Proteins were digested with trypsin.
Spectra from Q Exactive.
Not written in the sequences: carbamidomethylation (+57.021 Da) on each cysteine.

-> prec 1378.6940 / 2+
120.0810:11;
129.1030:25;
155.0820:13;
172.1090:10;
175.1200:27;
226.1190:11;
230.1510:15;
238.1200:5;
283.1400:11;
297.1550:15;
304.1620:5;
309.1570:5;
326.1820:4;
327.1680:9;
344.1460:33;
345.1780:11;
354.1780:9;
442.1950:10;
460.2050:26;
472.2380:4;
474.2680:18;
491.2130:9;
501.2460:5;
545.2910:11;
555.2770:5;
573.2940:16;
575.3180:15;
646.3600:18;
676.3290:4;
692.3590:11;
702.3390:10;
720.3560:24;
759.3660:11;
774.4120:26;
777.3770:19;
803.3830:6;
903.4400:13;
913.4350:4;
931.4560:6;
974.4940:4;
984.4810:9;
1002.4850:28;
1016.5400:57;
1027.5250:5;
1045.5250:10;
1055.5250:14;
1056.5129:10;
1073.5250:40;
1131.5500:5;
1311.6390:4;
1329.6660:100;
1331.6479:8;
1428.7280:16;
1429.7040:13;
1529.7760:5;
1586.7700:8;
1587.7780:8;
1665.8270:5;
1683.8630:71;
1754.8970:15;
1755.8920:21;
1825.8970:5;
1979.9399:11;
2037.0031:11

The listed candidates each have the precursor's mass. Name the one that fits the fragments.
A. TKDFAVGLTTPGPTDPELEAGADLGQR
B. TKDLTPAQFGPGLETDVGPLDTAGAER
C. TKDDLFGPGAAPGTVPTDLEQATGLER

C
In terms of matched b and y ions, the counts are 3 for A, 4 for B and 24 for C.

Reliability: almost certain, 99%
Peaks accounted for: y1 175.1200 | y2 304.1620 | y4 474.2680 | y5 575.3180 | y6 646.3600 | y7 774.4120 | y8 903.4400 | y9 1016.5400 | y10 1131.5500 | y12 1329.6660 | y13 1428.7280 | y14 1529.7760 | y16 1683.8630 | y17 1754.8970 | y21 2037.0031 | b2 230.1510 | b3 345.1780 | b4 460.2050 | b5 573.2940 | b6 720.3560 | b7 777.3770 | b9 931.4560 | b10 1002.4850 | b11 1073.5250 | y16-H2O 1665.8270 | b3-H2O 327.1680 | b4-H2O 442.1950 | b5-H2O 555.2770 | b6-H2O 702.3390 | b7-H2O 759.3660 | b9-H2O 913.4350 | b10-H2O 984.4810 | b11-H2O 1055.5250 | b11-NH3 1056.5129 | b14-NH3 1311.6390 | a5 545.2910 | a6 692.3590 | a10 974.4940 | int GP 155.0820 | int PGA 226.1190 | int GPGA 283.1400 | int PGAA 297.1550 | int DDL 344.1460 | int KDDL 472.2380 | int DDLF 491.2130 | imm(F) 120.0810 | y17 13C 1755.8920